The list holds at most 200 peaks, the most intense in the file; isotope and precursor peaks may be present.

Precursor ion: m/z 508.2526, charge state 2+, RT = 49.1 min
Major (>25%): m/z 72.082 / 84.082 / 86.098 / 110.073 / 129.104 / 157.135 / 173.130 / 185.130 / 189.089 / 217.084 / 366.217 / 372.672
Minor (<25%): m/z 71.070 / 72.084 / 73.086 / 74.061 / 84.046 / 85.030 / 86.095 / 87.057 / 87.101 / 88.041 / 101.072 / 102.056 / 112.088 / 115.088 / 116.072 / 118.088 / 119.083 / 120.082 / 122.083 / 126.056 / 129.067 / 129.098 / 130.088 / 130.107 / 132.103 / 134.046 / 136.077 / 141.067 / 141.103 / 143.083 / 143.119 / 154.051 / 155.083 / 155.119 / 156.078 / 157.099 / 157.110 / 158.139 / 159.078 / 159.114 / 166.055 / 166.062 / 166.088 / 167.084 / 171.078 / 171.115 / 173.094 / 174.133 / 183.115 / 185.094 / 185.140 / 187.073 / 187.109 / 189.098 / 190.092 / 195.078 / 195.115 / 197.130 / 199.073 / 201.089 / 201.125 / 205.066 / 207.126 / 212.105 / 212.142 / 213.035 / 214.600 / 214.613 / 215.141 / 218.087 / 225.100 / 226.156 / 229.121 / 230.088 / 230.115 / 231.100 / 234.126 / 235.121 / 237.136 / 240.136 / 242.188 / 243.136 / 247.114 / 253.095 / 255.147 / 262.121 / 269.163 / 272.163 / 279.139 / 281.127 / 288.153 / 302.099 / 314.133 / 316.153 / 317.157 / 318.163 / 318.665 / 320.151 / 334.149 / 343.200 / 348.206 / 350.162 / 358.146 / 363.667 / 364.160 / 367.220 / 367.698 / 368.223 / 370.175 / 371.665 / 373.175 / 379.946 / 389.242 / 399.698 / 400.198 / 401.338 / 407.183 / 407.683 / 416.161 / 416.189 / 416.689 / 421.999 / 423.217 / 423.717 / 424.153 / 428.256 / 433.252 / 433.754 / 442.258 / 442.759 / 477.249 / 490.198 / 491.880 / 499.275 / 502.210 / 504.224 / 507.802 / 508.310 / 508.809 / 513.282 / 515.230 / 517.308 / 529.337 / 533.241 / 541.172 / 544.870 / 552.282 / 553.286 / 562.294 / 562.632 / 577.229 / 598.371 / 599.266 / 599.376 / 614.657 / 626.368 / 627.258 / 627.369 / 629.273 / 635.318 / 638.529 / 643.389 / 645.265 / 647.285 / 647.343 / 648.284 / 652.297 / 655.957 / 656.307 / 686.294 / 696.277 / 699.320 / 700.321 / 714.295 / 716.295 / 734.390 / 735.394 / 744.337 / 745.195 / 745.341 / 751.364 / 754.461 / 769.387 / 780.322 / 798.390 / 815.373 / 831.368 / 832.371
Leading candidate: ALSPNYDHV
Confidence: 0.99
Intensity explained: 36%
Bonds covered: 7 of 8
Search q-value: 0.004
Measured neutral mass: 1014.491 Da
Residues the ladder does not order: A1-L2
Ion assignments:
immonium V	72.08
immonium V iso1	73.09
immonium L/I	86.10
immonium N	87.06
immonium L/I iso1	87.10
immonium D	88.04
immonium H	110.07
y1	118.09
immonium Y	136.08
a2	157.14
a2 iso1	158.14
b2	185.13
y2-H2O	237.14
y2	255.15
b3	272.16
y6-H2O++	363.67
y6-NH3++	364.16
y3	370.18
y6++	372.67
y6++ iso1	373.18
y7-H2O++	407.18
y7-H2O++ iso1	407.68
internal YDH	416.16
y7++	416.19
y7++ iso1	416.69
internal PNYD	490.20
y4-H2O	515.23
y4	533.24
internal PNYDH	627.26
y5-H2O	629.27
y5	647.29
y5 iso1	648.28
y6	744.34
y6 iso1	745.34
y7	831.37
y7 iso1	832.37

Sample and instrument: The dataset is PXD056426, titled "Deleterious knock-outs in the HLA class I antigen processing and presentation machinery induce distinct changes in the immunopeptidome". Species: Homo sapiens. Sample conditions: strain: HAP1; material: cultured cells; extract: HLA class I immunopeptides (W6/32 immunoprecipitation). No protease was used to prepare these peptides. Spectra from Q Exactive HF, fragmentation method HCD.